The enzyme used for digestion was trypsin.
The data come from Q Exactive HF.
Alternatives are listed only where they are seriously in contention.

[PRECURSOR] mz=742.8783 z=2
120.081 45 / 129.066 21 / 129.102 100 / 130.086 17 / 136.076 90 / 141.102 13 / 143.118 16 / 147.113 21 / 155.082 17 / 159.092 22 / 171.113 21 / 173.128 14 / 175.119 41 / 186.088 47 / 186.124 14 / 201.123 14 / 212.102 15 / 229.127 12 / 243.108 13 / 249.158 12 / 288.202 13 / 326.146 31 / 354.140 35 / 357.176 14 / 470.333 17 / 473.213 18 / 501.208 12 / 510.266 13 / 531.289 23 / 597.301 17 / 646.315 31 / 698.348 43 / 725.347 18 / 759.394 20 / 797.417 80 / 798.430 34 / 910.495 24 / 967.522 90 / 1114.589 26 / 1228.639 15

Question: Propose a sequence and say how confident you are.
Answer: GAGANFGIVTSATYR, near certain, 99%

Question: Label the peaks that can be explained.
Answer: imm F = 120.081; b2 = 129.066; imm Y = 136.076; int GI-CO = 143.118; int GI = 171.113; int VT-CO = 173.128; y1 = 175.119; b3 = 186.088; int VT = 201.123; int GAN = 243.108; b5-NH3 = 354.140; b6-NH3 = 501.208; y4 = 510.266; y5 = 597.301; y6 = 698.348; y7 = 797.417; y8 = 910.495; y9 = 967.522; y10 = 1114.589; y11 = 1228.639